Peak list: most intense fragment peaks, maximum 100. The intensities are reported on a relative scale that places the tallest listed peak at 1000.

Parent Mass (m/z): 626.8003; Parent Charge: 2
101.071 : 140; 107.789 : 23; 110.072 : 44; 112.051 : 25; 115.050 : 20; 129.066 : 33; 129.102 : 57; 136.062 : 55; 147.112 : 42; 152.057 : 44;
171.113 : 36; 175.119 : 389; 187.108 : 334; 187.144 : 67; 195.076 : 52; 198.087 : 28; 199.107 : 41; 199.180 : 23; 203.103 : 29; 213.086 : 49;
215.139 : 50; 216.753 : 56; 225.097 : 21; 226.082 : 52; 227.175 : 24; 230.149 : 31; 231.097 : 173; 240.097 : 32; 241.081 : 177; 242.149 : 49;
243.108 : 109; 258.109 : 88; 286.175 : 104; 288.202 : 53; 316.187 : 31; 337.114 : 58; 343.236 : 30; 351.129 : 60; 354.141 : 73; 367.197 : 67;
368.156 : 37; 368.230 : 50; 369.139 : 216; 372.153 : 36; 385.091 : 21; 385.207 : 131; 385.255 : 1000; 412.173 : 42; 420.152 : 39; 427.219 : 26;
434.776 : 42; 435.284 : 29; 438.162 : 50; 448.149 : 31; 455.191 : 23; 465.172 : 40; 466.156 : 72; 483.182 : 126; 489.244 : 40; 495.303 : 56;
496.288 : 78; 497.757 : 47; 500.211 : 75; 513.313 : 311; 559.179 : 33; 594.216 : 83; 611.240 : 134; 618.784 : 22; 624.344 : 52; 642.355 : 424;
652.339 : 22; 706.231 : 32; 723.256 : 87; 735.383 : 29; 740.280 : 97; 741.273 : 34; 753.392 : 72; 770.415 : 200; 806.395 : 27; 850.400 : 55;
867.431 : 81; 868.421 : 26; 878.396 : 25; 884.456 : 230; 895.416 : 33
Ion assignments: {"a(1)": 101.07, "y(1)": 175.12, "b(2)-H2O": 240.10, "b(2)-NH3": 241.08, "b(2)": 258.11, "b(4)-H2O": 354.14, "b(4)": 372.15, "b(5)-NH3": 483.18, "y(9)-H2O^2": 489.24, "b(5)": 500.21, "y(6)-H2O": 735.38, "y(6)": 753.39}
Top hit: QEGGQSESFKR (prob. 90%)
Mods: none
Monoisotopic mass: 1251.5844 Da
Precursor error: +1.3 ppm
Explained intensity: 18%
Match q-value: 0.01
Protein: Probable ATP-dependent RNA helicase DDX46 (Ddx46, Q569Z5)
Neutral mass: 1251.586 Da
Order not fixed by the main ion series: Q1-E2, S6-K10

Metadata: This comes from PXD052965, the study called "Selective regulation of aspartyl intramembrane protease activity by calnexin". The analysed material came from Mus musculus. Recorded for this sample: material: testis; treatment: immunoprecipitation with anti-SPPL2c beads; extract: 0.5% DDM lysate, on-bead tryptic digest. Digestion of the proteins employed trypsin. Acquisition instrument: Q Exactive HF.